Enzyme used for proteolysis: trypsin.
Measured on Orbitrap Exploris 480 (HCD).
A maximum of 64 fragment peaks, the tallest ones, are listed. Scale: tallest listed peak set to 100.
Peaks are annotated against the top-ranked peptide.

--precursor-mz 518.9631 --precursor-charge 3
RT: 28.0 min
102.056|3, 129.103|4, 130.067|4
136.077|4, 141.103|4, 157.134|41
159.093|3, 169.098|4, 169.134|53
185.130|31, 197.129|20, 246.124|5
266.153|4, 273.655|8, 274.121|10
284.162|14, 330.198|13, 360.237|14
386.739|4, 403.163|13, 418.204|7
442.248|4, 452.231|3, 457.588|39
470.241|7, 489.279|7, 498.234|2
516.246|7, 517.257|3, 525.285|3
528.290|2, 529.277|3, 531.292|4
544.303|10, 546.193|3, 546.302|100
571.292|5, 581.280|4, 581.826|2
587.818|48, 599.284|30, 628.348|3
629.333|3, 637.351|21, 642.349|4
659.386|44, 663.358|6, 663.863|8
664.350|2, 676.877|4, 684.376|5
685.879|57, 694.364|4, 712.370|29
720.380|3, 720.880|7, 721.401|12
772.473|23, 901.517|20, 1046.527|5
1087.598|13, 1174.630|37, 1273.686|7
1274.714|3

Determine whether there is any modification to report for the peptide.
No, there is none to report.

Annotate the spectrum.
y3 +GRK 360.237 | y4 +E 489.279 | y5 +G 546.302 | y5++ 273.655 | y6 +L 659.386 | y6++ 330.198 | y7 +L 772.473 | y7++ 386.739 | y8 +E 901.517 | y9 +W 1087.598 | y9++ 544.303 | y10 +S 1174.630 | y10++ 587.818 | y11 +V 1273.686 | y11++ 637.351 | y12++ +P 685.879 | y12+++ 457.588 | y13++ +A 721.401 | b2 +IA 185.130 | y1-H2O 129.103 | y5-H2O 528.290 | y5-NH3 529.277 | y11-H2O++ 628.348 | y12-H2O++ 676.877 | a2 157.134 | AP-CO internal 141.103 | AP internal 169.098 | PV-CO internal 169.134 | PV internal 197.129 | SW-CO internal 246.124 | PVS-H2O internal 266.153 | SW internal 274.121 | PVS internal 284.162 | SWE internal 403.163 | PVSW internal 470.241 | SWEL internal 516.246 | PVSWE internal 599.284 | PVSWEL internal 712.370 | Imm-E 102.056 | Imm-W 159.093

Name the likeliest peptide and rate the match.
- IAPVSWELLGEGRK | 0.99